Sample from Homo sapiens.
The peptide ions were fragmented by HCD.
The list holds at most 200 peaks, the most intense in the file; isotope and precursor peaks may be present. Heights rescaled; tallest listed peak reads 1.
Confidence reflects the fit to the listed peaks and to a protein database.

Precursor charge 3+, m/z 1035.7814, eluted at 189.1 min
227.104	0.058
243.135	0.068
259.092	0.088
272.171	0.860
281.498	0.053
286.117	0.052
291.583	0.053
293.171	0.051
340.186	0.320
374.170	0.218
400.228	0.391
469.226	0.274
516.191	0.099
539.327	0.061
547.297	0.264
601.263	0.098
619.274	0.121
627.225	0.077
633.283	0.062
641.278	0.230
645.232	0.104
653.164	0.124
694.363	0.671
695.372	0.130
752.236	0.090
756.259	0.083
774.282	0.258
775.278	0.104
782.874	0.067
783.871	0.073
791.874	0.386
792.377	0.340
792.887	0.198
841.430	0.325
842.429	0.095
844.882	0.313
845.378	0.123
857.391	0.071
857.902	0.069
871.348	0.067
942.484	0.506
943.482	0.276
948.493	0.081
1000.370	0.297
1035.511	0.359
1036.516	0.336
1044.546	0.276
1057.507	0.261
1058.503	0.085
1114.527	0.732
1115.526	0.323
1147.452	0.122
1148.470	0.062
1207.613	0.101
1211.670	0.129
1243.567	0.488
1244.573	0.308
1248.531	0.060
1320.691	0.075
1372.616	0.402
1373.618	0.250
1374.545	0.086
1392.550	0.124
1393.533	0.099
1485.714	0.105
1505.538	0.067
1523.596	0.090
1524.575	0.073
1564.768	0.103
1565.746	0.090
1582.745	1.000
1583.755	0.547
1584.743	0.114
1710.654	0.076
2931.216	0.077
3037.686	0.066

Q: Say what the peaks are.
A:
mz,ion
272.171,y2 +PR
400.228,y3 +Q
547.297,y4 +F
694.363,y5 +F
841.430,y6 +F
942.484,y7 +T
1057.507,y8 +D
1114.527,y9 +G
1243.567,y10 +E
1372.616,y11 +E
1485.714,y12 +L
1582.745,y13 +P
791.874,y13^2+
857.391,y14^2+ +M
516.191,b5
645.232,b6 +E
774.282,b7 +E
1000.370,b9 +PE
1147.452,b10 +F
1392.550,b13 +SSA
1523.596,b14 +M
2931.216,b26
1565.746,y13-17
782.874,y13-18^2+
627.225,b6-18
756.259,b7-18
1374.545,b13-18
227.104,int EP
243.135,int LE
259.092,int EE
340.186,int PLE
374.170,int PEF
469.226,int PLEE
619.274,int PEFSSA
641.278,int PLEEGD
695.372,y5 isotope
775.278,b7 isotope
792.377,y13^2+ isotope
842.429,y6 isotope
943.482,y7 isotope
1058.503,y8 isotope
1115.526,y9 isotope
1244.573,y10 isotope
1373.618,y11 isotope
1583.755,y13 isotope

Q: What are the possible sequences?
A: LGDDDEEPEFSSAMPLEEGDTFFFQPR (0.99)

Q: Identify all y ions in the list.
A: y2, y3, y4, y5, y6, y7, y8, y9, y10, y11, y12, y13 and y14.

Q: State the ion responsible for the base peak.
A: The ion y13 accounts for m/z 1582.745: the last 13 residues (PLEEGDTFFFQPR), charge 1+.